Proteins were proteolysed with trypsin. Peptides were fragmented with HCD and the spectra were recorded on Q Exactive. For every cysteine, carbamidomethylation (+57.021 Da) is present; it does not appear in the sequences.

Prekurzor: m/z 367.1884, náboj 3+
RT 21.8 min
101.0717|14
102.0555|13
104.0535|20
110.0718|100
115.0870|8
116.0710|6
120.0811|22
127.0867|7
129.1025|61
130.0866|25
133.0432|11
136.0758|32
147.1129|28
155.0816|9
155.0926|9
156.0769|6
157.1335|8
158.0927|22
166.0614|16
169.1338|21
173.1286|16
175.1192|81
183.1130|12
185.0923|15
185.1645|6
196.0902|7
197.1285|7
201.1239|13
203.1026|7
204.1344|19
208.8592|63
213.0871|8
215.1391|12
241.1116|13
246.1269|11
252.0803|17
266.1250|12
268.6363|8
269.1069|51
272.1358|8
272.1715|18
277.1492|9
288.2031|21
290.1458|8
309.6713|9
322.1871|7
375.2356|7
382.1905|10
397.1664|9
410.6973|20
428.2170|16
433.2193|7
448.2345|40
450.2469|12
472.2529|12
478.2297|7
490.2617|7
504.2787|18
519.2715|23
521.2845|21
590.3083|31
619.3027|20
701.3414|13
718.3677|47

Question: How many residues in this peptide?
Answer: The peptide is 9 residues long.

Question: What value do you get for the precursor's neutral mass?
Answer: 1098.543 Da, where the mass equals 3 times (m/z − 1.00728).

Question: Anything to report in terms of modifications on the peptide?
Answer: Nope.

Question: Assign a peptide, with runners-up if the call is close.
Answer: LMHQAACLR
Estimated confidence: 0.99
Close rivals: none found

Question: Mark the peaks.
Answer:
101.0717  immonium Q
104.0535  immonium M
110.0718  immonium H
133.0432  immonium C(cam)
158.0927  y1-NH3
175.1192  y1
288.2031  y2
382.1905  b3
397.1664  int MHQ
428.2170  y7^2
448.2345  y3
519.2715  y4
590.3083  y5
701.3414  y6-NH3
718.3677  y6

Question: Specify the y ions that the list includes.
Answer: y1, y2, y3, y4, y5, y6 and y7.

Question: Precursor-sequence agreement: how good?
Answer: Calculated m/z: 367.1882; error: +0.7 ppm.

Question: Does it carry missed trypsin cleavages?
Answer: Zero missed sites.

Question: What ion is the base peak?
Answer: Peak m/z 110.0718 -> immonium H: the immonium ion of histidine.